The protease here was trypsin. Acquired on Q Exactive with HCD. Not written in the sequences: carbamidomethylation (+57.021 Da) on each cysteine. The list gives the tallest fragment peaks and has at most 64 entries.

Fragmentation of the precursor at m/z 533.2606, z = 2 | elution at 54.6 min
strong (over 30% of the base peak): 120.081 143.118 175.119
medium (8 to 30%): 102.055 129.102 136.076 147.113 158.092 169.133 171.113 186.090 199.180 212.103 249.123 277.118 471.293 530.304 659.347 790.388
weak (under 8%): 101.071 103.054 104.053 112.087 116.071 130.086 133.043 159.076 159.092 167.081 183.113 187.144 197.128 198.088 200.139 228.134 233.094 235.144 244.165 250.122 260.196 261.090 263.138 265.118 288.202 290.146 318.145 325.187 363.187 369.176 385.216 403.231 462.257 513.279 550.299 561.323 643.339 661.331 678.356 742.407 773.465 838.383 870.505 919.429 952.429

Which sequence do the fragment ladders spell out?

Neutral mass 1064.507 Da (precursor m/z 533.2606, 2+).

y ions, from the C-terminus, starting at water plus a proton (19.018):
y1 175.119: +156.101 = R
y2 290.146: +115.027 = D
y3 403.231: +113.085 = L/I
y4 550.299: +147.068 = F
y5 678.356: +128.057 = Q
y6 838.383: +160.027 = C(+57.02)
y7 952.429: +114.046 = N
What remains between the final y ion and the whole peptide (MH+)? 113.08 = L/I

Peptide matched to the spectrum: INCQFLDR, computed mass 1064.507 Da. The ladders do not distinguish L from I.

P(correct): 99%
Peak assignments:
175.119	y1
290.146	y2
403.231	y3
550.299	y4
678.356	y5
838.383	y6
952.429	y7
228.134	b2
158.092	y1-NH3
385.216	y3-H2O
661.331	y5-NH3
200.139	a2
101.071	imm. Q
112.087	imm. R-NH3
120.081	imm. F
133.043	imm. C(cam)
Likely co-fragmented peptide: FEMEQNLR, charge 2, m/z 533.75; its peaks: b2 277.118, y2 288.202, y4 530.304, y5 659.347, y6 790.388, y7 919.429